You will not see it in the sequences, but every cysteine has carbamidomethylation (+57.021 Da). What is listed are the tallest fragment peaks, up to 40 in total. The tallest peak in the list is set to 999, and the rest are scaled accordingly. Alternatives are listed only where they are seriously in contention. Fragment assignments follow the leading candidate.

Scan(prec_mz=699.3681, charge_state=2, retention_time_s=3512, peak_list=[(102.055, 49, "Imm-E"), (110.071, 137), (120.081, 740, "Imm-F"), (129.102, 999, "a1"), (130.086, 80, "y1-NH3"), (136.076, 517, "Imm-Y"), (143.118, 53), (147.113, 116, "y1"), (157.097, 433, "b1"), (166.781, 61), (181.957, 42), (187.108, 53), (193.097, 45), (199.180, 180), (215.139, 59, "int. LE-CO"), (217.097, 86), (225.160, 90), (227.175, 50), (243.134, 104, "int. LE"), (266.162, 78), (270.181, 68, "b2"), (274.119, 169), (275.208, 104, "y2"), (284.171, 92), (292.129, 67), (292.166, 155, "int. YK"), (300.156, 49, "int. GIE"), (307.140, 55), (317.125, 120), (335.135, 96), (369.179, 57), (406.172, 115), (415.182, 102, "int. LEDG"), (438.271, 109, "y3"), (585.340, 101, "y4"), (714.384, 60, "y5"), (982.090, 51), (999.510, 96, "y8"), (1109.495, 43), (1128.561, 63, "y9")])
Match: [Carbamyl]-LLEDGIEFYKK
Probability: 99%
Competing matches: none in contention
Chemical formula: C65H100N14O20; From protein: Pleckstrin (PLEK, P08567); Order not shown by the fragments: D4-I6

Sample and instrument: The biological source of the sample is Homo sapiens. Recorded for this sample: clinical group: histologically normal; time: adult; material: monocytes; extract: basic reversed-phase peptide fractionation; method: basic reversed-phase fractionation, LTQ Orbitrap Velos; fraction: 13. Tandem mass spectra were obtained by HCD.